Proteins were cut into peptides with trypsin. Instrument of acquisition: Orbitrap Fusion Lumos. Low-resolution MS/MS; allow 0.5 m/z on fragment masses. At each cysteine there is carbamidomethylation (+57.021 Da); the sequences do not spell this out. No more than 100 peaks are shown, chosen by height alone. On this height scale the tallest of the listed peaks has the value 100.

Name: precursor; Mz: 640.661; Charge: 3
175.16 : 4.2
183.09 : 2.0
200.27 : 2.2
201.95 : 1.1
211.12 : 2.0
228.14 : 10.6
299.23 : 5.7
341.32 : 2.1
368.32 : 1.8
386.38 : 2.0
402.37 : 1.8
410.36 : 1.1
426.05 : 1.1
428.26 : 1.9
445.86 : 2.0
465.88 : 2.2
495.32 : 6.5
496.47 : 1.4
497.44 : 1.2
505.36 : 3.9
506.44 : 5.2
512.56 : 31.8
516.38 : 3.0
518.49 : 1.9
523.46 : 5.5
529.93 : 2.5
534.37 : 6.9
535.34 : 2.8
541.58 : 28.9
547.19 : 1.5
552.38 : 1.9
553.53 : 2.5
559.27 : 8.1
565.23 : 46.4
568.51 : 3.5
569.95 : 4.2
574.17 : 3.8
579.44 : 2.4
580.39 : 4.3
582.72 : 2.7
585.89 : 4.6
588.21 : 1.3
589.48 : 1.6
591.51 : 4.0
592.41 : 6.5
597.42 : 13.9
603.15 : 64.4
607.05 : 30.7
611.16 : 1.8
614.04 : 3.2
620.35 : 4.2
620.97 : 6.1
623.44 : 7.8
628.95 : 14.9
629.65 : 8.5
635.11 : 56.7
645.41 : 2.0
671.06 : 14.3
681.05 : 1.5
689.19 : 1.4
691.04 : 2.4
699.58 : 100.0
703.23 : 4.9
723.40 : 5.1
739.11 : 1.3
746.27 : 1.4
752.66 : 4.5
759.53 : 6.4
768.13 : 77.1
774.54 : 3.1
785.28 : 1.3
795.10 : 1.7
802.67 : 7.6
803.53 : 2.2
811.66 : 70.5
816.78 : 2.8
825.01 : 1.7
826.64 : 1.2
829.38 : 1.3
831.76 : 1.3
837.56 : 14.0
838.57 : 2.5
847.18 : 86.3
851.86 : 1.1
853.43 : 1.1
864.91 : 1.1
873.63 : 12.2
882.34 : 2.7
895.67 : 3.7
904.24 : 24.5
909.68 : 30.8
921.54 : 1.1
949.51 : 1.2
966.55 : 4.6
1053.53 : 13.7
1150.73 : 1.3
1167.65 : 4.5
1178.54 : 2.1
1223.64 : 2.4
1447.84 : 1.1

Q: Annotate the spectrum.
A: y12^2 at 699.58 | y15^2 at 847.18 | y13^2 at 768.13 | y14^2 at 811.66 | y16^3 at 603.15 | y13^3 at 512.56 | y14^3 at 541.58 | y16^2 at 904.24 | y11^2 at 671.06 | y16-17^3 or y16-18^3 at 597.42 | b16^2 at 873.63 | b2 at 228.14 | b12-18^2 at 629.65 | y8^2 at 534.37 | b3 at 299.23 | b5 at 523.46 | b14^2 at 752.66 | b6 at 580.39 | y10^2 at 620.35 | y9^2 at 569.95 | y1 at 175.16 | b5-18 at 505.36 | y6 at 774.54 | y4 at 516.38 | y7^2 at 465.88 | b7^2 at 341.32

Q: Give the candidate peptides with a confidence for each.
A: LNASHGTTAHREEVIER
Conf.: 0.99